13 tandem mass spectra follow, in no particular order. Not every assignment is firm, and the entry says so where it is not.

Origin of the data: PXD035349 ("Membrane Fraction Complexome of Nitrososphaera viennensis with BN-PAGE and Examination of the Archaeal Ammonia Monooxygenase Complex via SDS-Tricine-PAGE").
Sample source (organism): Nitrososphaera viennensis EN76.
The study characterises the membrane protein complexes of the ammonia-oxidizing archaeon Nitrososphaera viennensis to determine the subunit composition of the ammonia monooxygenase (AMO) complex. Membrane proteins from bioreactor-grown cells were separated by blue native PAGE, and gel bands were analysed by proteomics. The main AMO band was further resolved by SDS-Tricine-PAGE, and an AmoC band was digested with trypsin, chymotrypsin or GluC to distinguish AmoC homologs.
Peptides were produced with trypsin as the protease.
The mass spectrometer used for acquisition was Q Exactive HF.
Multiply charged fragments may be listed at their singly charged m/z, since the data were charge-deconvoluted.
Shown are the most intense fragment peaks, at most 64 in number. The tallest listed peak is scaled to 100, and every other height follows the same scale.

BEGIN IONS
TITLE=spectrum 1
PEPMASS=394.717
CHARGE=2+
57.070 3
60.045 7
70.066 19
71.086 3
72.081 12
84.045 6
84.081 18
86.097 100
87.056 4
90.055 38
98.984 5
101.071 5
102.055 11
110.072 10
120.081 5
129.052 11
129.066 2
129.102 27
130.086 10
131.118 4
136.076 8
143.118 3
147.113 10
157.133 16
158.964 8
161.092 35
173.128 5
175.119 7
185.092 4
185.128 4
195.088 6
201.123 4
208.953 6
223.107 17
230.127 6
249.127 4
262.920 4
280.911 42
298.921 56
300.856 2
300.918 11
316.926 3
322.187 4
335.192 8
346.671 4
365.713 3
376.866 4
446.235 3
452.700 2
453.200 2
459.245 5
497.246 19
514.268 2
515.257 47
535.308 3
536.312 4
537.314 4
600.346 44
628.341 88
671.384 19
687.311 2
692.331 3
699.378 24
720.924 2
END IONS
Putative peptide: RPSSSLAA (confidence 70%); else other (confidence 30%)
Annotation: 60.045 imm S, 70.066 imm P, 86.097 imm L/I, 90.055 y1+, 157.133 int. LA-CO, 161.092 y2+, 173.128 int. SL-CO, 185.092 int. PS, 185.128 int. LA, 201.123 int. SL, 249.127 b5-H2O++, 497.246 b5-H2O+, 515.257 b5+, 600.346 a6+, 628.341 b6+, 671.384 a7+, 699.378 b7+

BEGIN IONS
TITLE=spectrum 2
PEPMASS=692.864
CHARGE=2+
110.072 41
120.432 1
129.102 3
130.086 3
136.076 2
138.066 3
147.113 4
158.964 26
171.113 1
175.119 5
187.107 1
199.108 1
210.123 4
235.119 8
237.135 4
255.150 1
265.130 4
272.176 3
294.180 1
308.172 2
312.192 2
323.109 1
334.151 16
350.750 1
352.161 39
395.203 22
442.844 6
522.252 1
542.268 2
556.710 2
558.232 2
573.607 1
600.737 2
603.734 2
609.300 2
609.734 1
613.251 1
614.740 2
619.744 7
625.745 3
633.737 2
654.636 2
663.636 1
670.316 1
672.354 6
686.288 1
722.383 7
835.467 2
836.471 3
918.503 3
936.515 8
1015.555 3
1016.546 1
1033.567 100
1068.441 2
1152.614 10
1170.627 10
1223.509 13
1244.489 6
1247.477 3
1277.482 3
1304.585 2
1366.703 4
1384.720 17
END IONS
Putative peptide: DVHPTIIVDGYR (confidence 99%)
Annotation: 110.072 imm H, 136.076 imm Y, 171.113 int. PT-CO, 175.119 y1+, 187.107 a2+, 199.108 int. PT, 235.119 int. HP, 237.135 int. VH, 294.180 int. PTI-H2O, 312.192 int. PTI, 334.151 b3-H2O+, 352.161 b3+, 395.203 y3+, 609.300 y5+, 722.383 y6+, 835.467 y7+, 918.503 y8-H2O+, 936.515 y8+, 1015.555 y9-H2O+, 1016.546 y9-NH3+, 1033.567 y9+, 1152.614 y10-H2O+, 1170.627 y10+, 1384.720 precursor+

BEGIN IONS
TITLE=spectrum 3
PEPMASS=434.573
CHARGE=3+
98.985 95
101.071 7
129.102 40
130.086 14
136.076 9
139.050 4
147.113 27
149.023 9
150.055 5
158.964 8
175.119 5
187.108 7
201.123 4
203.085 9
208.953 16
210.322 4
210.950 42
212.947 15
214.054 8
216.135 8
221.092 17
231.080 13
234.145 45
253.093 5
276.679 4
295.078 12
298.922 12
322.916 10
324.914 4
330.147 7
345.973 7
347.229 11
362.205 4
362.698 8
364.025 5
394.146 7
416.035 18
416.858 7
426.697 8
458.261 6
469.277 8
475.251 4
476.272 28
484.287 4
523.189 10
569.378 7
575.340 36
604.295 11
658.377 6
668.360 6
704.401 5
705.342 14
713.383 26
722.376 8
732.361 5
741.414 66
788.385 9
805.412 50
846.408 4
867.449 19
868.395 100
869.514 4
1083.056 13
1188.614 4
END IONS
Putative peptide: LKQNITEDNVK (confidence 90%)
Annotation: 101.071 imm Q, 129.102 y1-H2O+, 130.086 y1-NH3+, 147.113 y1+, 475.251 y4+, 484.287 b4+, 604.295 y5+, 705.342 y6+, 1188.614 y10+

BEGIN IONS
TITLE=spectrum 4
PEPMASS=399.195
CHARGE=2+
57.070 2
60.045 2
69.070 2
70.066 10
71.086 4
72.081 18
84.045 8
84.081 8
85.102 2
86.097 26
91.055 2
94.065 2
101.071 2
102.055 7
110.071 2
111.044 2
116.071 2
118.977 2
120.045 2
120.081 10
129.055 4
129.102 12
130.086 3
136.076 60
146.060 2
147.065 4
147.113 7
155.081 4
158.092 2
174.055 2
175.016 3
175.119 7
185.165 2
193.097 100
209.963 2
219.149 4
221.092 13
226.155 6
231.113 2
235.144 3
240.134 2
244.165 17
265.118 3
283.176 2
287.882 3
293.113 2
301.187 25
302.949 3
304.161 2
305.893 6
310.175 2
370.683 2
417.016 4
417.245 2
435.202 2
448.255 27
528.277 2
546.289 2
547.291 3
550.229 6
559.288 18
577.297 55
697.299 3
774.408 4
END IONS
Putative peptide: GYEFGPK (confidence 99%)
Annotation: 70.066 imm P, 84.045 imm E-H2O, 84.081 imm K-NH3, 102.055 imm E, 120.081 imm F, 129.102 y1-H2O+, 130.086 y1-NH3+, 136.076 imm Y, 147.113 y1+, 155.081 int. GP, 193.097 a2+, 221.092 b2+, 226.155 y2-H2O+, 244.165 y2+, 265.118 int. YE-CO, 283.176 y3-H2O+, 293.113 int. YE, 301.187 y3+, 370.683 y6++, 448.255 y4+, 559.288 y5-H2O+, 577.297 y5+

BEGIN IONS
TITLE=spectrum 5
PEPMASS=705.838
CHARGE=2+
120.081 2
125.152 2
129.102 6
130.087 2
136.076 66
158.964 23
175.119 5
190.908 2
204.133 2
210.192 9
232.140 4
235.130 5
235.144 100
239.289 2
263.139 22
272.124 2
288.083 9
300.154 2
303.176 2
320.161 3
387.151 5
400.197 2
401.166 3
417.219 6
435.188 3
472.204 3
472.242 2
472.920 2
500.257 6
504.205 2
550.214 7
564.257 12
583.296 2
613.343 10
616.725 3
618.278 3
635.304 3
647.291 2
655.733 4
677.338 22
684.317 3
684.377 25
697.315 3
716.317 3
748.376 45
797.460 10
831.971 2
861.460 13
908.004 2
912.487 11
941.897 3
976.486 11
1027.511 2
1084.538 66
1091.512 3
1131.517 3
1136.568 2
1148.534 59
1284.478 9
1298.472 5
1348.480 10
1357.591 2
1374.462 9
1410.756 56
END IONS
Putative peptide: YVGDDIAIM(ox)NAGR (confidence 99%)
Annotation: 136.076 imm Y, 175.119 y1+, 232.140 y2+, 235.144 a2+, 263.139 b2+, 272.124 int. VGD, 288.083 int. GDD, 300.154 int. DIA, 303.176 y3+, 320.161 b3+, 387.151 int. VGDD, 400.197 y4-NH3+, 401.166 int. GDDI, 417.219 y4+, 435.188 b4+, 500.257 y5-CH4SO+, 550.214 b5+, 564.257 y5+, 613.343 y6-CH4SO+, 677.338 y6+, 684.377 y7-CH4SO+, 716.317 b7-H2O+, 748.376 y7+, 797.460 y8-CH4SO+, 861.460 y8+, 912.487 y9-CH4SO+, 976.486 y9+, 1027.511 y10-CH4SO+, 1084.538 y11-CH4SO+, 1091.512 y10+, 1131.517 y11-NH3+, 1148.534 y11+

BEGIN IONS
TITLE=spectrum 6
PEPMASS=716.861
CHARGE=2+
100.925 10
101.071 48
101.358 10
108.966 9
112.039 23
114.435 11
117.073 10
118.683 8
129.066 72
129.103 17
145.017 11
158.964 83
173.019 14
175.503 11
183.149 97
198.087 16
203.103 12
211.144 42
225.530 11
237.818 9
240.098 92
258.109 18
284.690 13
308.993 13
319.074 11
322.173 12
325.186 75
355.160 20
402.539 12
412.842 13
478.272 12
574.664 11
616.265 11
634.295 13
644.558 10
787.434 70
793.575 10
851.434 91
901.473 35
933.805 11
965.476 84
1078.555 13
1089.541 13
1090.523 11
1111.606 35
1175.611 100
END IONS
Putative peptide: (ac)-SQPINPFEM(ox)ALK (confidence 90%)
Annotation: 101.071 imm Q, 129.103 y1-H2O+, 240.098 b2-H2O+, 258.109 b2+, 325.186 int. PIN, 355.160 b3+, 478.272 y4+, 787.434 y7-CH4SO+, 851.434 y7+, 901.473 y8-CH4SO+, 965.476 y8+, 1078.555 y9+, 1175.611 y10+

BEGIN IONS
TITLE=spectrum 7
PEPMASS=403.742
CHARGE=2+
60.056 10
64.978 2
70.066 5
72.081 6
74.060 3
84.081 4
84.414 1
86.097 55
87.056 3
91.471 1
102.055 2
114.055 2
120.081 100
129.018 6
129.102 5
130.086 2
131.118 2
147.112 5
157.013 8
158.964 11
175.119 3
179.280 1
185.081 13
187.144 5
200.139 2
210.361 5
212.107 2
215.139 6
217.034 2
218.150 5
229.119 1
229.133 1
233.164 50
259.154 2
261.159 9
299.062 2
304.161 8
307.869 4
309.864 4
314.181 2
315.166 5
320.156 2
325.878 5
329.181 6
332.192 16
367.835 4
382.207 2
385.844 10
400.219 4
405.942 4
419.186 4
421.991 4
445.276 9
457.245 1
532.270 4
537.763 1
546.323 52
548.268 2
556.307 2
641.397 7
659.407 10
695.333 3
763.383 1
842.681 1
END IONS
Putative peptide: FLTLNAK (confidence 99%)
Annotation: 74.060 imm T, 84.081 imm K-NH3, 86.097 imm L/I, 87.056 imm N, 120.081 imm F, 129.102 y1-H2O+, 130.086 y1-NH3+, 147.112 y1+, 187.144 int. LT-CO, 200.139 y2-H2O+, 215.139 int. LT, 218.150 y2+, 233.164 a2+, 261.159 b2+, 314.181 y3-H2O+, 315.166 y3-NH3+, 329.181 int. TLN, 332.192 y3+, 400.219 int. TLNA, 445.276 y4+, 546.323 y5+, 641.397 y6-H2O+, 659.407 y6+

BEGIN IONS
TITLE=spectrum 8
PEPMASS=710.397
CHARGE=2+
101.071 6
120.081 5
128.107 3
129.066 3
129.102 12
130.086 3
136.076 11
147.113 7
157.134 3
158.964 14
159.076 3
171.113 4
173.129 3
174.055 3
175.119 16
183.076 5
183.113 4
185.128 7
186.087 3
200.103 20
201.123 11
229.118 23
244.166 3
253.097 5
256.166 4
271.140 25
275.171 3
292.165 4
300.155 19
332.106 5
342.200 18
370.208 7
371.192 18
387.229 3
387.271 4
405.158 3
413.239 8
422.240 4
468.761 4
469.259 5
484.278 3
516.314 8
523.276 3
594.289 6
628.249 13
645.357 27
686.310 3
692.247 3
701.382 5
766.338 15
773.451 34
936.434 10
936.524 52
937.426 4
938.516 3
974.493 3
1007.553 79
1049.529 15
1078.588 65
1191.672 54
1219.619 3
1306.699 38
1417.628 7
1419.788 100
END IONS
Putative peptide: IDLAAYKEELVR (confidence 99%)
Annotation: 136.076 imm Y, 157.134 int. LA-CO, 175.119 y1+, 185.128 int. LA, 201.123 a2+, 229.118 b2+, 256.166 int. LAA, 292.165 int. YK, 300.155 int. DLA, 342.200 b3+, 371.192 int. DLAA, 387.229 y6++, 387.271 y3+, 413.239 b4+, 468.761 y7++, 469.259 y7++ M+1, 484.278 b5+, 516.314 y4+, 645.357 y5+, 773.451 y6+, 1007.553 y8+, 1078.588 y9+, 1191.672 y10+, 1306.699 y11+, 1419.788 precursor+

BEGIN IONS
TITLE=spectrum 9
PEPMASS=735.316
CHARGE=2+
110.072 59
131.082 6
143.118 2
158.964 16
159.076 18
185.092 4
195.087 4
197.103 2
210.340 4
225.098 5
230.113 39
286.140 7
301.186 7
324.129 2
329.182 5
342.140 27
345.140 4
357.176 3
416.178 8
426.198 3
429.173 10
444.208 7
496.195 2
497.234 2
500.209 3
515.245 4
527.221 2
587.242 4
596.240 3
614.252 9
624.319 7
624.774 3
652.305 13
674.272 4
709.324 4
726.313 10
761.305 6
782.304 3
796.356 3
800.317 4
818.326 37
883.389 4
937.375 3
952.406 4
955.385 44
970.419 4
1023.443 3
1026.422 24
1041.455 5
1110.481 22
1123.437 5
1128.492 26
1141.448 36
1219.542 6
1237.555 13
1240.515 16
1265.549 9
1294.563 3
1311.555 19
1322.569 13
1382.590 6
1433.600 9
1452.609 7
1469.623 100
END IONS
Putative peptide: SAAVDAHGSSSASHGE (confidence 99%)
Annotation: 110.072 imm H, 131.082 a2+, 159.076 b2+, 195.087 int. HG, 197.103 int. SH-CO, 225.098 int. SH, 230.113 b3+, 286.140 int. AVD, 301.186 a4+, 324.129 y3-H2O+, 329.182 b4+, 342.140 y3+, 357.176 int. AAVD, 426.198 b5-H2O+, 429.173 y4+, 444.208 b5+, 497.234 b6-H2O+, 500.209 y5+, 515.245 b6+, 587.242 y6+, 652.305 b7+, 674.272 y7+, 709.324 b8+, 726.313 precursor-H2O++, 761.305 y8+, 796.356 b9+, 800.317 y9-H2O+, 818.326 y9+, 883.389 b10+, 937.375 y10-H2O+, 952.406 b11-H2O+, 955.385 y10+, 970.419 b11+, 1023.443 b12-H2O+, 1026.422 y11+, 1041.455 b12+, 1110.481 b13-H2O+, 1123.437 y12-H2O+, 1128.492 b13+, 1141.448 y12+, 1237.555 a14+, 1240.515 y13+, 1265.549 b14+, 1311.555 y14+, 1322.569 b15+, 1382.590 y15+, 1469.623 precursor+

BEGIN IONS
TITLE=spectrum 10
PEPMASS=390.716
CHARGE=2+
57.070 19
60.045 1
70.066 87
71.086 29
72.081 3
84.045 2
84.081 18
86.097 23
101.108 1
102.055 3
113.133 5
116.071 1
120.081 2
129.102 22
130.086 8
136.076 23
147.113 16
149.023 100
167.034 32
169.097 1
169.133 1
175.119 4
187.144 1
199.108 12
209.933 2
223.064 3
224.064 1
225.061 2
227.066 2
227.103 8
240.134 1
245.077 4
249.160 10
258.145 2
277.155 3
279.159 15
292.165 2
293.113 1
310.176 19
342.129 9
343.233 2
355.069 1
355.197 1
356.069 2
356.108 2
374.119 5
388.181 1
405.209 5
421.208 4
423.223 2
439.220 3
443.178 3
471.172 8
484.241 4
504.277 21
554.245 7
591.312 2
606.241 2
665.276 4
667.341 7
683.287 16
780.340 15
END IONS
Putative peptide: IYAGTQK (confidence 95%)
Annotation: 84.045 imm Q-NH3, 84.081 imm K-NH3, 86.097 imm L/I, 101.108 imm K, 129.102 y1-H2O+, 130.086 y1-NH3+, 136.076 imm Y, 147.113 y1+, 249.160 a2+, 258.145 y2-NH3+, 277.155 b2+, 405.209 b4+, 504.277 y5+, 667.341 y6+

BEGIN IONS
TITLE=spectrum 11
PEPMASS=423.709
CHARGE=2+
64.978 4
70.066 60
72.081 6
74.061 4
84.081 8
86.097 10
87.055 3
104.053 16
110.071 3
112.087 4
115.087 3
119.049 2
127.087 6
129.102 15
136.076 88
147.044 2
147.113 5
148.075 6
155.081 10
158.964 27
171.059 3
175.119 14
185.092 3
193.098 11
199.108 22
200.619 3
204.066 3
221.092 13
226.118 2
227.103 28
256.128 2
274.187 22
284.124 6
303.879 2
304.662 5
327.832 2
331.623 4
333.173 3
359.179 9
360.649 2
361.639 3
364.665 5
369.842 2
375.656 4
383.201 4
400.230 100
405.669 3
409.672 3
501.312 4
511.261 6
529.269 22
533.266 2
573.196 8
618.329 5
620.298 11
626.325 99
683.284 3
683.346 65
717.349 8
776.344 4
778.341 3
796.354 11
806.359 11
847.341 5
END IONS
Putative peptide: YGPEPQR (confidence 99%)
Annotation: 70.066 imm P, 112.087 imm R-NH3, 127.087 int. GP-CO, 136.076 imm Y, 155.081 int. GP, 175.119 y1+, 193.098 a2+, 199.108 int. PE-CO, 221.092 b2+, 226.118 int. PQ, 227.103 int. PE, 284.124 int. GPE, 304.662 y5-H2O++, 333.173 y6-H2O++, 383.201 y3-NH3+, 400.230 y3+, 511.261 y4-H2O+, 529.269 y4+, 626.325 y5+, 683.346 y6+

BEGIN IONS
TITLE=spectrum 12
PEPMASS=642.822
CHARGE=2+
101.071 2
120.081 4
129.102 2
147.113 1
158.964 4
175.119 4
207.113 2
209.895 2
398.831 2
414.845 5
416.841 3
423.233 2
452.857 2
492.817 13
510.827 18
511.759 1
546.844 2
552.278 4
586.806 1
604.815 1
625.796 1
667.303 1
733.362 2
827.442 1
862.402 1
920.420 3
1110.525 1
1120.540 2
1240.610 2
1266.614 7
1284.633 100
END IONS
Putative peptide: FSLNRDEFTR (confidence 90%)
Annotation: 120.081 imm F, 175.119 y1+, 207.113 a2+, 423.233 y3+, 552.278 y4+, 667.303 y5+, 733.362 b6+, 862.402 b7+, 920.420 y7-NH3+, 1110.525 b9+, 1120.540 y9-NH3+, 1284.633 precursor+

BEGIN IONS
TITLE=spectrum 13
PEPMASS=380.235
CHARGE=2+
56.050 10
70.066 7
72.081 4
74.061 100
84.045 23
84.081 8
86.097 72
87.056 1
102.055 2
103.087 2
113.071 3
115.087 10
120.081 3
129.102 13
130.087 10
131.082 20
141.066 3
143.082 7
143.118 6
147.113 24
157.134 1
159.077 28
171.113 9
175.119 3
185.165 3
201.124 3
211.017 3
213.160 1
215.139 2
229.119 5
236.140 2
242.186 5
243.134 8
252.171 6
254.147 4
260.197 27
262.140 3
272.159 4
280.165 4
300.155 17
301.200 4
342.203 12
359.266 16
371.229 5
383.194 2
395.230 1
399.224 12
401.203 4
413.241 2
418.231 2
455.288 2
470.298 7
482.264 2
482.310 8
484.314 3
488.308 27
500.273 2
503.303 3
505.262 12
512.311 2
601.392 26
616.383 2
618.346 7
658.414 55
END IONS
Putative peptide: TGLEVLK (confidence 99%)
Annotation: 72.081 imm V, 74.061 a1+, 84.045 imm E-H2O, 84.081 imm K-NH3, 86.097 imm L/I, 102.055 imm E, 129.102 y1-H2O+, 130.087 y1-NH3+, 131.082 a2+, 141.066 b2-H2O+, 143.118 int. GL-CO, 147.113 y1+, 159.077 b2+, 171.113 int. GL, 185.165 int. VL-CO, 201.124 int. EV-CO, 213.160 int. VL, 215.139 int. LE-CO, 229.119 int. EV, 242.186 y2-H2O+, 243.134 int. LE, 254.147 b3-H2O+, 260.197 y2+, 272.159 b3+, 300.155 int. GLE, 301.200 y5++, 342.203 int. LEV, 359.266 y3+, 371.229 precursor-H2O++, 383.194 b4-H2O+, 399.224 int. GLEV, 401.203 b4+, 455.288 int. LEVL, 470.298 y4-H2O+, 482.264 b5-H2O+, 488.308 y4+, 500.273 b5+, 601.392 y5+, 658.414 y6+